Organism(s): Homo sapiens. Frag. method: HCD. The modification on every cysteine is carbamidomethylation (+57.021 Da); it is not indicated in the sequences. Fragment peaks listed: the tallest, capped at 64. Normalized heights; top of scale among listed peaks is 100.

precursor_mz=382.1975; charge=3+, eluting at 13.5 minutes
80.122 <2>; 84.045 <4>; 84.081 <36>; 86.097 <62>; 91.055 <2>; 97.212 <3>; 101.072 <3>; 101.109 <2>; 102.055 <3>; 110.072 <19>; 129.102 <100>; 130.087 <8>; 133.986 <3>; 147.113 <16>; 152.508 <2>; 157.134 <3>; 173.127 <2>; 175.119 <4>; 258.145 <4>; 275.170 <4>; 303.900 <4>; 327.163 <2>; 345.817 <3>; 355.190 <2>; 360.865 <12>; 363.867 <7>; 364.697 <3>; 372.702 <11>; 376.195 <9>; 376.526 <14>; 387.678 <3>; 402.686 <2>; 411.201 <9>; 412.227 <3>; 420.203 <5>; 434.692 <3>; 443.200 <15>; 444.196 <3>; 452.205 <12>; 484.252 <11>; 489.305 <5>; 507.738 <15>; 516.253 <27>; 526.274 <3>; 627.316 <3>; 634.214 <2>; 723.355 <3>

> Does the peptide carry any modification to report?
Yes, namely oxidation on M4.

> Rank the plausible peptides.
LKEM(ox)TNHQK (99%)

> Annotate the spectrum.
84.045 Imm-E-H2O, 84.081 Imm-K-NH3, 86.097 Imm-L/I, 101.072 Imm-Q, 101.109 Imm-K, 102.055 Imm-E, 110.072 Imm-H, 129.102 y1-H2O, 130.087 y1-NH3, 147.113 y1, 258.145 y2-NH3, 275.170 y2, 360.865 precursor-CH4SO+++, 376.195 precursor-H2O+++, 376.526 precursor-NH3+++, 387.678 y6++, 412.227 y3, 420.203 y7-CH4SO++, 443.200 y7-H2O++, 452.205 y7++, 484.252 y8-CH4SO++, 507.738 y8-NH3++, 516.253 y8++, 526.274 y4, 627.316 y5

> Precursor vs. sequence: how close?
Theoretical m/z = 382.1975, thus error = 0.0 ppm.

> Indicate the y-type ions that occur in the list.
y1, y2, y3, y4, y5, y6, y7 and y8.

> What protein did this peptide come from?
Kinesin-1 heavy chain (KIF5B, P33176), residues 540 to 548.

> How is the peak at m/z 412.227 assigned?
That peak, m/z 412.227, is y3: the last 3 residues (HQK), charge 1+.